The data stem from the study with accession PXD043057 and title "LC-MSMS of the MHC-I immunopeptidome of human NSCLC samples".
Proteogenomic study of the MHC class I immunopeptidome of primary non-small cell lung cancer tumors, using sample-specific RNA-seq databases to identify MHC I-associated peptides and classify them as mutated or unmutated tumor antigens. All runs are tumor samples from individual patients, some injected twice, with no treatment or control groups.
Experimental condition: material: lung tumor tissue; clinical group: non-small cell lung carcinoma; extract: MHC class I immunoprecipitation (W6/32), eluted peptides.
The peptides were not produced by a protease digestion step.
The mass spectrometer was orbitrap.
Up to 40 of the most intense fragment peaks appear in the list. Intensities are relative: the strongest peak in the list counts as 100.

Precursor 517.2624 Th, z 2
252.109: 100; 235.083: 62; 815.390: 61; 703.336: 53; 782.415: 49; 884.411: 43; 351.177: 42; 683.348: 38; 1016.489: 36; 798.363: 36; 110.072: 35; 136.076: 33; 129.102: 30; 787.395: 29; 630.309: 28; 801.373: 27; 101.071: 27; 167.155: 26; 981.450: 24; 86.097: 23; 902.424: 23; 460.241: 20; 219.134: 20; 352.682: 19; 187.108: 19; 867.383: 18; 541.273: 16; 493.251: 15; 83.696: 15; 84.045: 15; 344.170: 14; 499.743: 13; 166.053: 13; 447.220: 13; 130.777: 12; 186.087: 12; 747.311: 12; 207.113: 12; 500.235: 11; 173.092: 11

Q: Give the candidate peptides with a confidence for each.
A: NHVAAHGQSL
Confidence: 0.99
Close rivals: n/a

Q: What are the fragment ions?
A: {"imm. Q-NH3": 84.045, "imm. L/I": 86.097, "imm. Q": 101.071, "imm. H": 110.072, "int GQ": 186.087, "y2": 219.134, "b2-NH3": 235.083, "b2": 252.109, "b7 2+": 344.170, "b3": 351.177, "y9 2+": 460.241, "b5": 493.251, "y5": 541.273, "b6": 630.309, "y7": 683.348, "y8": 782.415, "a8": 787.395, "b8-NH3": 798.363, "b8": 815.390, "b9-H2O": 884.411, "b9": 902.424}